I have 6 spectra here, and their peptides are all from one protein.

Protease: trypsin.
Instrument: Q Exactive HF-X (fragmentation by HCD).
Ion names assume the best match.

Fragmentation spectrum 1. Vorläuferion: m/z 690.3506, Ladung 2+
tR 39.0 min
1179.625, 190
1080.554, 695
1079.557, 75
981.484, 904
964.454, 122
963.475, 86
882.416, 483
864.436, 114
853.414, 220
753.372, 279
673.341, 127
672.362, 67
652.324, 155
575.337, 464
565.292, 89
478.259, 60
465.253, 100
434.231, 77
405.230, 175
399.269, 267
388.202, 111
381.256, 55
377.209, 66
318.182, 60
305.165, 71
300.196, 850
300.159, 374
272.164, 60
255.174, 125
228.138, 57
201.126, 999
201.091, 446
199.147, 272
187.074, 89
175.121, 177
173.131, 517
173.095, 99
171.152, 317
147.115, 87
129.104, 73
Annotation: 129.104 y(1)-18, 147.115 y(1), 173.095 a(2), 201.091 b(2), 272.164 a(3), 300.159 b(3), 318.182 y(3), 465.253 y(4), 853.414 y(8), 963.475 y(9)-18, 964.454 y(9)-17, 981.484 y(9), 1080.554 y(10), 1179.625 y(11)
Peptide call: AEVVQSDSVFNGK (99%)
Probable co-eluting peptide: SLVVVETSSTTEK (2+, m/z 690.38): 201.126 b(2), 300.196 b(3), 377.209 y(3), 399.269 b(4), 478.259 y(4), 565.292 y(5), 652.324 y(6), 753.372 y(7), 882.416 y(8)

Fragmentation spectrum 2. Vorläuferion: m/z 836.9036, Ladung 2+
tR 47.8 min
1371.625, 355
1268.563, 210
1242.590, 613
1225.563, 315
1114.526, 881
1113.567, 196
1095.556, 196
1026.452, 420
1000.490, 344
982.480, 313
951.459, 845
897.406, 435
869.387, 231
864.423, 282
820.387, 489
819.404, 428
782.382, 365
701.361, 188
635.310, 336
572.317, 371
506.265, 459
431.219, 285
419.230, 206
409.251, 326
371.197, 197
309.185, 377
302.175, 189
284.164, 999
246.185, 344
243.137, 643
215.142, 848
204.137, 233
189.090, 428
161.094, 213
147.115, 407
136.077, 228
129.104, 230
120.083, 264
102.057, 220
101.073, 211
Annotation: 101.073 imm(Q), 102.057 imm(E), 129.104 y(1)-18, 136.077 imm(Y), 147.115 y(1), 161.094 a(2), 189.090 b(2), 215.142 int(TL), 246.185 y(2), 284.164 b(3)-18, 302.175 b(3), 371.197 int(LEQ), 409.251 y(3), 431.219 b(4), 572.317 y(4), 701.361 y(5), 864.423 y(6), 951.459 y(7), 1114.526 y(8), 1225.563 y(9)-17, 1242.590 y(9), 1371.625 y(10)
Peptide call: STLEQYSYEYYVK (99%)
Probable co-eluting peptide: EIETYHNLLEGGQEDFESSGAGK (3+, m/z 837.40): 204.137 y(2), 243.137 b(2), 419.230 y(5), 506.265 y(6), 635.310 y(7), 782.382 y(8), 897.406 y(9), 1000.490 b(8), 1026.452 y(10), 1113.567 b(9), 1268.563 y(13)

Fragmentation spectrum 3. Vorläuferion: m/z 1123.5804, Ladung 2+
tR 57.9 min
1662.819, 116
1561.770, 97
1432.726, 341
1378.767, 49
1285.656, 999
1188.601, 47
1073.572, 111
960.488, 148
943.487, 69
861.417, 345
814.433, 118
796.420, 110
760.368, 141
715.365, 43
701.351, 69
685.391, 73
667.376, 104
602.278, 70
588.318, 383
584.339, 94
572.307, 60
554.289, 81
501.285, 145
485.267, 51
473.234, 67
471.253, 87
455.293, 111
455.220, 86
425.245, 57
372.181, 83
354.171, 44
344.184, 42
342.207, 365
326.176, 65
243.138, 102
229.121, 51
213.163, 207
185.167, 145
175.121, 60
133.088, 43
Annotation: 175.121 y(1), 185.167 a(2), 213.163 b(2), 229.121 int(VE), 243.138 int(EL), 326.176 int(PDL), 342.207 b(3), 344.184 int(LET), 354.171 int(ELE-18), 372.181 int(ELE), 425.245 int(PDLV), 455.293 b(4), 471.253 int(VELE), 473.234 int(ELET), 501.285 y(4), 584.339 b(5), 588.318 y(5), 667.376 b(6)-18, 685.391 b(6), 760.368 y(7), 796.420 b(7)-18, 814.433 b(7), 861.417 y(8), 943.487 b(8)-18, 960.488 y(9), 1073.572 y(10), 1188.601 y(11), 1285.656 y(12), 1432.726 y(13), 1561.770 y(14), 1662.819 y(15)
Peptide call: LVELETEFPDLVTGDSPTQR (99%)

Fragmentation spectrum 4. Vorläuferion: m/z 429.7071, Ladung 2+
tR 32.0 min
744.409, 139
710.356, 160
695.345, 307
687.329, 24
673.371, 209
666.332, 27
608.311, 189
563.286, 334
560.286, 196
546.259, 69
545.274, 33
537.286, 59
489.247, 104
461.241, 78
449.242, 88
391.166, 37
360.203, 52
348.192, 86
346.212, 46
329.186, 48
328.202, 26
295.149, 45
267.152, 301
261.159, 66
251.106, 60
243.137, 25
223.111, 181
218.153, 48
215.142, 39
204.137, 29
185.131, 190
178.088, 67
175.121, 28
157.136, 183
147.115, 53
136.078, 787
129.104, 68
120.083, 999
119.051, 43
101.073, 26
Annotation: 101.073 imm(Q), 120.083 imm(F), 129.104 y(1)-18, 136.078 imm(Y), 147.115 y(1), 218.153 y(2), 223.111 a(2), 251.106 b(2), 328.202 y(3)-18, 329.186 y(3)-17, 346.212 y(3), 391.166 int(FDQ), 461.241 y(4), 608.311 y(5), 695.345 y(6)
Peptide call: YSFDQAK (90%)

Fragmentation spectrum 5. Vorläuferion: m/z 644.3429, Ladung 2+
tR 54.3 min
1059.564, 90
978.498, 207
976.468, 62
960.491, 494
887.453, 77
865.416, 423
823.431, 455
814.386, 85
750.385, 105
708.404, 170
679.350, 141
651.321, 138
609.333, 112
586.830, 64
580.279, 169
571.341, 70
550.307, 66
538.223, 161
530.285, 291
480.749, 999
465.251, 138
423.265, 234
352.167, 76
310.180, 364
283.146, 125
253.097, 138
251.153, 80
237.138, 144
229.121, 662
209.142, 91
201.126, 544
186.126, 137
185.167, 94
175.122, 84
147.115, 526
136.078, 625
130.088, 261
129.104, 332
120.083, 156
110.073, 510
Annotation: 110.073 imm(H), 129.104 y(1)-18, 130.088 y(1)-17, 136.078 imm(Y), 147.115 y(1), 201.126 a(2), 209.142 int(VH-28), 229.121 b(2), 237.138 int(VH), 253.097 int(HD), 310.180 y(2), 352.167 int(VHD), 423.265 y(3), 465.251 b(4), 480.749 y(8)(2+), 530.285 y(9)(2+), 580.279 b(5), 586.830 y(10)(2+), 609.333 y(5), 679.350 b(6), 708.404 y(6), 750.385 b(7), 823.431 y(7), 865.416 b(8), 960.491 y(8), 978.498 b(9), 1059.564 y(9)
Peptide call: DLVHDVADLYK (99%)

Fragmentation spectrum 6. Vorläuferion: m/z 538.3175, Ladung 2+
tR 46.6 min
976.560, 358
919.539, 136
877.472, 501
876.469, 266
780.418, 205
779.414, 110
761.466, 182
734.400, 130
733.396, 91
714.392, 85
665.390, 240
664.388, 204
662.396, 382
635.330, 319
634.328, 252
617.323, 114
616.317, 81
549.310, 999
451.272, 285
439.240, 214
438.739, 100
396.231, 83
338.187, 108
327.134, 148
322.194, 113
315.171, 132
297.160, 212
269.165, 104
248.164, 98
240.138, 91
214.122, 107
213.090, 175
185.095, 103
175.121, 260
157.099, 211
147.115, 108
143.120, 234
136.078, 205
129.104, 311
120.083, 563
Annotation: 120.083 imm(F), 129.104 a(2), 147.115 y(1), 157.099 b(2), 214.122 b(3), 248.164 y(2), 297.160 b(4)-18, 315.171 b(4), 396.231 b(5)-18, 549.310 y(5), 662.396 y(6), 761.466 y(7), 919.539 y(9), 976.560 y(10)
Peptide call: VGGTVLPGFTK (99%)

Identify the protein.
DNA ligase (ligA, A0A7Z8D0D8, Carnobacterium divergens).

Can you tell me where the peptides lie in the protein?
YSFDQAK (5-11), STLEQYSYEYYVK (19-31), LVELETEFPDLVTGDSPTQR (48-67), VGGTVLPGFTK (68-78), DLVHDVADLYK (465-475), AEVVQSDSVFNGK (590-602).

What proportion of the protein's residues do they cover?
11% (75 of 674 residues).